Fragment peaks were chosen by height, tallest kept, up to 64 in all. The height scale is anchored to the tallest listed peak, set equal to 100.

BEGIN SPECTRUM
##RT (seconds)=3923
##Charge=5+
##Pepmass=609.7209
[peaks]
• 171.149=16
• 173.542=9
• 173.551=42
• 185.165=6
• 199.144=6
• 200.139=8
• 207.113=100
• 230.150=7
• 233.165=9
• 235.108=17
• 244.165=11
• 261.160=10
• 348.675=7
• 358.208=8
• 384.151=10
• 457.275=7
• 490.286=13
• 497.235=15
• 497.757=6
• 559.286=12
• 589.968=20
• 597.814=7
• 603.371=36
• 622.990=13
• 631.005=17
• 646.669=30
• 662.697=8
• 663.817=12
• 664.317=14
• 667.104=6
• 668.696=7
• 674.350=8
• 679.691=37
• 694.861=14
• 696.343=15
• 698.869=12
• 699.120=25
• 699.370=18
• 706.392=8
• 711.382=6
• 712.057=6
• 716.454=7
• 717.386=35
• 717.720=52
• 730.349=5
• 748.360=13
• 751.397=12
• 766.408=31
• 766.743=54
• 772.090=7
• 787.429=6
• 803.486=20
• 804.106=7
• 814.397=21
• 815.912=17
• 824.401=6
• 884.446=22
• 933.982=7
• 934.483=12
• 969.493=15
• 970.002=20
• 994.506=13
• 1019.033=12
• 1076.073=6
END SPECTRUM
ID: SFQGTNLFLVAVHELGHSLGLQHSNNPK [99%]
Modified residues: none; Formula: C136H210N40O40; Monoisotopic mass: 3043.5628 Da; Precursor error: +1.7 ppm; Backbone bonds with an ion: 18 of 27; Source protein: Macrophage metalloelastase (Mmp12, P34960); Location: 210-237; Species: Mus musculus; Residues whose order the peaks leave open: S1-F2, Q3-N6, V10-A11, G16-H17, G20-L21, S24-N25, P27-K28
Fragment assignments:
| m/z | ion |
|---|---|
| 207.11 | a2 |
| 233.17 | int LF-CO |
| 235.11 | b2 |
| 244.17 | y2 |
| 261.16 | int LF |
| 348.68 | y6 2+ |
| 358.21 | y3 |
| 497.76 | y9 2+ |
| 559.29 | y5 |
| 589.97 | y16 3+ |
| 597.81 | y11 2+ |
| 622.99 | y17 3+ |
| 646.67 | b18 3+ |
| 679.69 | y19 3+ |
| 694.86 | y13 2+ |
| 696.34 | y6 |
| 698.87 | b13-H2O 2+ |
| 699.37 | b13-NH3 2+ |
| 717.39 | y20 3+ |
| 717.72 | y20 3+ 13C |
| 730.35 | b7-H2O |
| 748.36 | b7 |
| 751.40 | y14 2+ |
| 766.41 | y21 3+ |
| 766.74 | y21 3+ 13C |
| 804.11 | y22 3+ |
| 815.91 | y15 2+ |
| 824.40 | y7 |
| 884.45 | y16 2+ |
| 933.98 | y17 2+ |
| 934.48 | b26 3+ |
| 969.49 | b18 2+ |
| 970.00 | b18 2+ 13C |
| 994.51 | y9 |
| 1019.03 | y19 2+ |

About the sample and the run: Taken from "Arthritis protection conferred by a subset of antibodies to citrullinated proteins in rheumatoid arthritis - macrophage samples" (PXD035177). Sample: Mus musculus. The study tests whether monoclonal anti-citrullinated protein antibodies from rheumatoid arthritis patients are pathogenic or protective in mouse arthritis models. For this dataset, proteins from LPS-stimulated mouse macrophages were immunoprecipitated with biotinylated monoclonal antibodies (E4, the L2 antibody and the E4 mutant) to compare which proteins each antibody binds. Recorded for this sample: material: macrophage protein extract; treatment: LPS stimulation overnight; dose: 500 ng/ml LPS; extract: immunoprecipitation with biotinylated monoclonal antibody. enzyme=trypsin. Spectra from Orbitrap Fusion Lumos, fragmentation method HCD.